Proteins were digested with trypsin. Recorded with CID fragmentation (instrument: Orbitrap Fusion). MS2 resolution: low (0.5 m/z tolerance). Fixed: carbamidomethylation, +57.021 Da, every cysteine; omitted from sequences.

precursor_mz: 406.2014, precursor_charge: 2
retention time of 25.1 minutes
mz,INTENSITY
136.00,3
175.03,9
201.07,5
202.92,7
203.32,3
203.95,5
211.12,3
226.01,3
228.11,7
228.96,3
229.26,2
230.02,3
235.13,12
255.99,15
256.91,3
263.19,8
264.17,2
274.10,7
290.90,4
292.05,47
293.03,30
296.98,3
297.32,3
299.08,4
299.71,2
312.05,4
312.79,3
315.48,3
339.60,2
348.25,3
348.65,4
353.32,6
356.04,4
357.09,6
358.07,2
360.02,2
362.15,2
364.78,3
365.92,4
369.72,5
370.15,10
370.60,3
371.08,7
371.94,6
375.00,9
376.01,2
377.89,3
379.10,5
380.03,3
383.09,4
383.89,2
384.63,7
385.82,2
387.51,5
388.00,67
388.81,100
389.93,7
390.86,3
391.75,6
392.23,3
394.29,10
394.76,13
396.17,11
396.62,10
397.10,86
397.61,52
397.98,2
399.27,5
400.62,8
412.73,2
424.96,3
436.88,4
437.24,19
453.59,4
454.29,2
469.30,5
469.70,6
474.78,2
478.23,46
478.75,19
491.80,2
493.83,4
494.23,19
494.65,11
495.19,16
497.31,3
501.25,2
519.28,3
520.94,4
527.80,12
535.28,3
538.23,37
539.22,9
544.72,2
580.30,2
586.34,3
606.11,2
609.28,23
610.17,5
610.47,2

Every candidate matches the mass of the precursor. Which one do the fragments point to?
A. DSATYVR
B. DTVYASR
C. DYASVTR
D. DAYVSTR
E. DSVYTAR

Best fit: A
Match counts for b and y ions: 8 for A, 3 for B, 4 for C, 3 for D and 5 for E.

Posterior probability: 99%
Fragment annotation: 136.00 -> imm Y; 175.03 -> y(1) or a(2); 255.99 -> b(3)-H2O; 357.09 -> b(4)-H2O; 375.00 -> b(4); 376.01 -> b(4) isotope; 397.10 -> p-H2O²⁺; 437.24 -> y(3); 538.23 -> y(4); 539.22 -> y(4) isotope; 609.28 -> y(5); 610.17 -> y(5) isotope